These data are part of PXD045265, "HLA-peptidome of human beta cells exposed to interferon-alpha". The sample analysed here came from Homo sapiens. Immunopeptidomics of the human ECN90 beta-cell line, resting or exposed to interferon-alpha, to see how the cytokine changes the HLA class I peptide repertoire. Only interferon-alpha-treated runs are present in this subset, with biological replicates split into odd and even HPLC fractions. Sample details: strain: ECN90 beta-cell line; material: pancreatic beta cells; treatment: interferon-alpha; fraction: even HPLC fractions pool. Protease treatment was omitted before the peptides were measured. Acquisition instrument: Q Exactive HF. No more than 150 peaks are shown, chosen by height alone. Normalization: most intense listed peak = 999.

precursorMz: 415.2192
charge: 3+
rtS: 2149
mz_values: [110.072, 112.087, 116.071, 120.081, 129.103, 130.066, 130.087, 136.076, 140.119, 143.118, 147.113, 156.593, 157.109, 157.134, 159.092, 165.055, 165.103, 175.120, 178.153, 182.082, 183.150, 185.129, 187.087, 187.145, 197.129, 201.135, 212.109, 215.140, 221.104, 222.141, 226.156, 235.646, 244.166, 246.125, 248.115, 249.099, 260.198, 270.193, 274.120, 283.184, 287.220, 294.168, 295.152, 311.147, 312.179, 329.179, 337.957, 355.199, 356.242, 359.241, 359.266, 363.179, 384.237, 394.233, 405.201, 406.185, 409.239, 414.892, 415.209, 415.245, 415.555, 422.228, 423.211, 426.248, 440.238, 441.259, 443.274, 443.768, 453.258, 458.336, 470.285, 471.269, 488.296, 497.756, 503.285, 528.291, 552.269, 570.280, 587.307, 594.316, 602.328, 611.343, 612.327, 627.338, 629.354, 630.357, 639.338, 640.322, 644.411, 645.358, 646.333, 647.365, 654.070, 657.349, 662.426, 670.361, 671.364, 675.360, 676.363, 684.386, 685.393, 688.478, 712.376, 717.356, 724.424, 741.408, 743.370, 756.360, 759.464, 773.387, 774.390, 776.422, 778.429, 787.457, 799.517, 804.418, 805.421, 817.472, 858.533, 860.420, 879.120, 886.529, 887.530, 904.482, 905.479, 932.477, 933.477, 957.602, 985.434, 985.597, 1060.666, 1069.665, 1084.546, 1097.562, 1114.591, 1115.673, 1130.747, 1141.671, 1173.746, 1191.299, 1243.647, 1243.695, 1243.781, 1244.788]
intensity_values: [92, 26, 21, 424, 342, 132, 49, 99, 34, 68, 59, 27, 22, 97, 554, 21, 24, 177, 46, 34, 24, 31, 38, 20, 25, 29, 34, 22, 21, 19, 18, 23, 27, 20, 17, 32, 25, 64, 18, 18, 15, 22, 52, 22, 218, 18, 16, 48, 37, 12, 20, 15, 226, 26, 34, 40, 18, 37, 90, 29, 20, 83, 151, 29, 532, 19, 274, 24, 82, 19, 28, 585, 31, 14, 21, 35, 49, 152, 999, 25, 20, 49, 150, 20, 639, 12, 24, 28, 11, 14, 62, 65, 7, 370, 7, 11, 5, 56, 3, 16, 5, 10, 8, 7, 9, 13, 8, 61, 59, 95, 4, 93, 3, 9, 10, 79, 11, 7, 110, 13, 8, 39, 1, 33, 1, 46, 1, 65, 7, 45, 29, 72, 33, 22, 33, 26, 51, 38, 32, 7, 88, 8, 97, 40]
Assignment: RLNSWFQHR, probability 99%
Molecular formula: C56H82N20O13
Calculated monoisotopic mass: 1242.6370 Da
Precursor mass error: -1.0 ppm
Backbone bonds with an ion: 7 of 8
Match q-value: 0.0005
Taxon: Homo sapiens
Peak annotations: 110.07 = immonium H, 112.09 = immonium R-NH3, 120.08 = immonium F, 156.59 = y2++, 157.11 = y1-H2O, 159.09 = immonium W, 175.12 = y1, 212.11 = y3-NH3++, 246.13 = internal SW-CO, 270.19 = b2, 274.12 = internal SW, 294.17 = y2-H2O, 295.15 = y2-NH3, 312.18 = y2, 329.18 = b5++, 356.24 = a3, 384.24 = b3, 422.23 = y3-H2O, 423.21 = y3-NH3, 440.24 = y3, 443.27 = a4, 453.26 = b4-H2O, 471.27 = b4, 570.28 = y4-NH3, 587.31 = y4, 629.35 = a5, 630.36 = a5 iso1, 639.34 = b5-H2O, 640.32 = b5-NH3, 657.35 = b5, 756.36 = y5-NH3, 773.39 = y5, 774.39 = y5 iso1, 776.42 = a6, 804.42 = b6, 805.42 = b6 iso1, 860.42 = y6, 904.48 = a7, 905.48 = a7 iso1, 932.48 = b7, 933.48 = b7 iso1, 1243.65 = precursor